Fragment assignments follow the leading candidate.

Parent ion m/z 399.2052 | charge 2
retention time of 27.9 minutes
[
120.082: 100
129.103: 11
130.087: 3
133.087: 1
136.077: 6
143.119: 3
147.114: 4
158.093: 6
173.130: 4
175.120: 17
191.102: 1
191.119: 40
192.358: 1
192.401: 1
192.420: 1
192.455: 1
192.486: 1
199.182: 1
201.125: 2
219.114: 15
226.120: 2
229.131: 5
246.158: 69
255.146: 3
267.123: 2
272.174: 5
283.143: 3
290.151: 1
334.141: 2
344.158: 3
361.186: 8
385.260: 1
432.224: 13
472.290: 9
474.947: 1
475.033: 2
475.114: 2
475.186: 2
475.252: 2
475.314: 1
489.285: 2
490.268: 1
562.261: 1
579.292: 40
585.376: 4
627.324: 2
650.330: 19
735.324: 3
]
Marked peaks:
m/z 175.120: y1 +R
m/z 246.158: y2 +A
m/z 361.186: y3 +D
m/z 432.224: y4 +A
m/z 579.292: y5 +F
m/z 290.151: y5^2
m/z 650.330: y6 +A
m/z 219.114: b2 +FA
m/z 158.093: y1-17
m/z 229.131: y2-17
m/z 344.158: y3-17
m/z 562.261: y5-17
m/z 191.119: a2
m/z 334.141: FAD internal
m/z 120.082: imm(F)
Rank 1: FAFADAR
Match probability: 99%
PTMs: none | Theoretical neutral mass: 796.3868 Da | Source protein: Regulator of telomere elongation helicase 1 (RTEL1, Q9NZ71) | Protein's organism: Homo sapiens | Precursor neutral mass: 796.396 Da | Residues the ladder does not order: none

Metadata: The sample originates from Homo sapiens. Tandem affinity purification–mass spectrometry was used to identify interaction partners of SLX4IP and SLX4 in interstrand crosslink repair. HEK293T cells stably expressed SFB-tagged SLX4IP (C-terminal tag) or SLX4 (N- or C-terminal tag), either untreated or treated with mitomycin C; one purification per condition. Sample conditions: strain: HEK293T; material: cells; treatment: untreated; extract: tandem affinity purification (streptavidin and S-protein beads). The protease used was trypsin. Setup: Q Exactive, HCD.